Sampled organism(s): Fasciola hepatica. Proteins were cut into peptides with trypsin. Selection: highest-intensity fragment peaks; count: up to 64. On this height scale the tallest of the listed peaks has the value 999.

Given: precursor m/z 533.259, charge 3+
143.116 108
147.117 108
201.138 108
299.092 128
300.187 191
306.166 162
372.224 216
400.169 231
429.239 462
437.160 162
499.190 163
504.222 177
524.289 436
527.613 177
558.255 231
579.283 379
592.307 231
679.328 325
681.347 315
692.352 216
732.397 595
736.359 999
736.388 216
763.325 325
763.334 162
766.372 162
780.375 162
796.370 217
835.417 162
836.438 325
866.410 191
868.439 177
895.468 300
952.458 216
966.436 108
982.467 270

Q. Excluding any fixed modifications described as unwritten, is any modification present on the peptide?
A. Yes. Mods: oxidation on M7.

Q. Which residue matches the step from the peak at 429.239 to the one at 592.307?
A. The spacing comes out at 163.068. That corresponds to tyrosine (Y), residue mass 163.063.

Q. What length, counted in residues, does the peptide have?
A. It contains 15 residues.

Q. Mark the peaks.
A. y3 (372.224); y4 (429.239); y5 (592.307); y6 (679.328); y7 (736.359); y8 (835.417); y9 (982.467); b7 (763.325)

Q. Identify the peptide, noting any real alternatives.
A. VDNSTVM[+15.9949]VGSYGPQK - highly likely

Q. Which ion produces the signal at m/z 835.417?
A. That's y8 at m/z 835.417, in other words the last 8 residues (VGSYGPQK), charge 1+.

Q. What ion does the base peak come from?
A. The peak at m/z 736.359 is assigned to y7, which represents the last 7 residues (GSYGPQK), charge 1+.

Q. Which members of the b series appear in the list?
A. b7.

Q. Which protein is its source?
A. Rho GDP dissociation inhibitor (D915_009732, A0A2H1BV14), residues 131 to 145.